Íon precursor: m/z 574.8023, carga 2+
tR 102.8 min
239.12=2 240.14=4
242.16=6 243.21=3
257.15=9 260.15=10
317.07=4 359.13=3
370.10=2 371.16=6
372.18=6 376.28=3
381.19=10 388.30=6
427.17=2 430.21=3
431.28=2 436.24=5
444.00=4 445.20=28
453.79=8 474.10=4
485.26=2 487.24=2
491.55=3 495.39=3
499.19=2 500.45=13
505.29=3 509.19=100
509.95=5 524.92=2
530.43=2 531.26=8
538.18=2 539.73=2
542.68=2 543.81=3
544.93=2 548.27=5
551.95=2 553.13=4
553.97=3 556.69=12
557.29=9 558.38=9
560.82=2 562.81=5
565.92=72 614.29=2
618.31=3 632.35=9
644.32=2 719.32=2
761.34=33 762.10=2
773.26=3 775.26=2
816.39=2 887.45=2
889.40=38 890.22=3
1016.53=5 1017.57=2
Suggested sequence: [TMT6plex]-EATTEQQL
P(correct): 99%
Next best: none
Formula: C45[13C]4H82N11[15N]O19; Mass error: -2.0 ppm; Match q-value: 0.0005; Measured neutral mass: 1147.590 Da; Specificity: one end was not made by the enzyme; Stretches of unproven order: Q7-L8
Peak identities:
260.15	y2 +QL
388.30	y3 +Q
618.31	y5 +TE
359.13	b1 +[TMT6plex]-E
430.21	b2 +A
531.26	b3 +T
632.35	b4 +T
761.34	b5 +E
889.40	b6 +Q
242.16	y2-18
370.10	y3-18
371.16	y3-17
773.26	y7-17
565.92	p-18^2
890.22	b6 13C

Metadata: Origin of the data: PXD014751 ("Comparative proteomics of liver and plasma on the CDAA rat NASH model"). The biological source of the sample is Rattus norvegicus. Rats were fed a choline-deficient L-amino acid-defined (CDAA) diet with cholesterol to induce NASH or a choline-supplemented (CSAA) control diet, and liver and plasma were profiled by TMT proteomics at 12 weeks to find fibrosis-predictive plasma biomarkers. Healthy and diseased animals were distributed equally across TMT plexes, and the results were integrated with liver RNA-Seq and histology. The proteins had been digested by trypsin. Acquisition: CID on Orbitrap Fusion Lumos. The fragment scans are low resolution (about ±0.5 m/z).